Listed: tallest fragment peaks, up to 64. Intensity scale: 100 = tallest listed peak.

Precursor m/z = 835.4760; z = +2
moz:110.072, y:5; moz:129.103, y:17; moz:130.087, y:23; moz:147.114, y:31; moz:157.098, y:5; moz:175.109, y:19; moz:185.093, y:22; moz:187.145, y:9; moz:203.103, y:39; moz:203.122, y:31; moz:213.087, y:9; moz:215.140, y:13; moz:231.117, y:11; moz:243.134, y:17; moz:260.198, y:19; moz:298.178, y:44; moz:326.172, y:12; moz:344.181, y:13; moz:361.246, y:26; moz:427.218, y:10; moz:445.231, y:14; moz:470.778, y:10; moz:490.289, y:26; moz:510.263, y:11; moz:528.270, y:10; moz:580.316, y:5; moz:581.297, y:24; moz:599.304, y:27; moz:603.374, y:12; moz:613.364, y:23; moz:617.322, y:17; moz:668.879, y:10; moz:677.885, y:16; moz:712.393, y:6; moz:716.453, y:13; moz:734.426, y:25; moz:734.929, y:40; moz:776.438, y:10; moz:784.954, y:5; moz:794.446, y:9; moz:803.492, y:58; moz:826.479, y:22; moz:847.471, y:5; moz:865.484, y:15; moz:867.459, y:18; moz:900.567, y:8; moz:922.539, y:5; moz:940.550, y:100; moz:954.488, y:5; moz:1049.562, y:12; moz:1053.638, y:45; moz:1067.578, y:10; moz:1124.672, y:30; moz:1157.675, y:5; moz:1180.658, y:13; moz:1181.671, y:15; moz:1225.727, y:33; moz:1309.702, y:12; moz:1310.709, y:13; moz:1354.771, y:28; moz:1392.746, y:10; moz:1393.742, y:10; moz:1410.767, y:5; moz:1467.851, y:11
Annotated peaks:
- y1, 147.11
- y2, 260.20
- y3, 361.25
- y4, 490.29
- y5, 603.37
- y6, 716.45
- y7, 803.49
- y8, 940.55
- y8^2+, 470.78
- y9, 1053.64
- y10, 1124.67
- y11, 1225.73
- y11^2+, 613.36
- y12, 1354.77
- y12^2+, 677.89
- y13, 1467.85
- y13^2+, 734.43
- y14^2+, 784.95
- b2, 203.10
- b4, 445.23
- b6, 617.32
- b8, 867.46
- b9, 954.49
- b10, 1067.58
- b11, 1180.66
- b12, 1309.70
- b13, 1410.77
- y1-H2O, 129.10
- y1-NH3, 130.09
- y8-H2O, 922.54
- y12-H2O^2+, 668.88
- y14-NH3^2+, 776.44
- b2-H2O, 185.09
- b3-H2O, 298.18
- b4-H2O, 427.22
- b5-H2O, 528.27
- b6-H2O, 599.30
- b7-H2O, 712.39
- b10-H2O, 1049.56
- b13-H2O, 1392.75
- a2, 175.11
- prec-H2O^2+, 826.48
- internal TI-CO, 187.15
- internal TI, 215.14
- internal IE, 243.13
- internal TIE-H2O, 326.17
- internal TIE, 344.18
- H immonium, 110.07
- y13^2+ isotope, 734.93
- b11 isotope, 1181.67
- b12 isotope, 1310.71
- b13-H2O isotope, 1393.74
Candidate sequences:
#1 TTIETAIHSLIETLK, 0.99
Elemental formula: C74H128N18O25; Precursor mass error: +4.6 ppm; Intensity explained: 88%; Backbone bonds with an ion: 14 of 14; From protein: Protein furry homolog-like (FRYL, O94915); Location: 2899-2913; Order not shown by the fragments: none

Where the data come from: Organism of origin: Homo sapiens. Method used for fragmentation: HCD.